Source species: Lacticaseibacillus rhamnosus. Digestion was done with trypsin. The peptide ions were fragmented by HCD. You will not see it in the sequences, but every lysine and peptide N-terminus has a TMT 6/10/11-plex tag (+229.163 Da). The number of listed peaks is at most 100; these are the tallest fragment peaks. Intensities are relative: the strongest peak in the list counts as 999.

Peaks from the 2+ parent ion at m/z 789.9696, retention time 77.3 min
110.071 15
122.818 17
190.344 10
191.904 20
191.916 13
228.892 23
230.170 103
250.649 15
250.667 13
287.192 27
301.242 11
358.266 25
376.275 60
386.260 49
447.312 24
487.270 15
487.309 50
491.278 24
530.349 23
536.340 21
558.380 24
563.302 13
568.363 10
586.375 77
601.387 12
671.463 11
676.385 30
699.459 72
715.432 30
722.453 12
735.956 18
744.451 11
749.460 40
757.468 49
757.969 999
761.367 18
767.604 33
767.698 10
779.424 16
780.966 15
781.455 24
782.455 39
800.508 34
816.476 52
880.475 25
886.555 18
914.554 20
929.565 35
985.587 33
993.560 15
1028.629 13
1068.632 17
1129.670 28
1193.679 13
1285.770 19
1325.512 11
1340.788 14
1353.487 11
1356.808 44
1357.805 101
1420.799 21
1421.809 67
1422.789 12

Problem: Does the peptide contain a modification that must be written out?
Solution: Yes. What should be reported: oxidation on M9.

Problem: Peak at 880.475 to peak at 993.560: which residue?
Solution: The step is 113.085; leucine or isoleucine (L/I) has residue mass 113.084 and matches it.

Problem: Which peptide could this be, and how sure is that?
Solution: {"GVTVITNAM[Oxidation]AK": 0.99}

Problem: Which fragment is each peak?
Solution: 757.97 precursor-CH4SO^2+; 230.17 tag ion; 586.38 b4; 699.46 b5; 376.28 y1; 816.48 y6-CH4SO; 487.31 b3; 386.26 b2; 929.57 y7-CH4SO; 800.51 b6; 985.59 b8; 715.43 y5-CH4SO; 1129.67 y9-CH4SO; 287.19 b1; 358.27 a2; 880.48 y6; 558.38 a4; 781.46 precursor-NH3^2+; 447.31 y2; 530.35 y3-CH4SO; 914.55 b7; 886.56 a7; 779.42 y5; 993.56 y7; 780.97 precursor-H2O^2+; 1028.63 y8-CH4SO; 1193.68 y9; 601.39 y4-CH4SO; 671.46 a5; 568.36 b4-H2O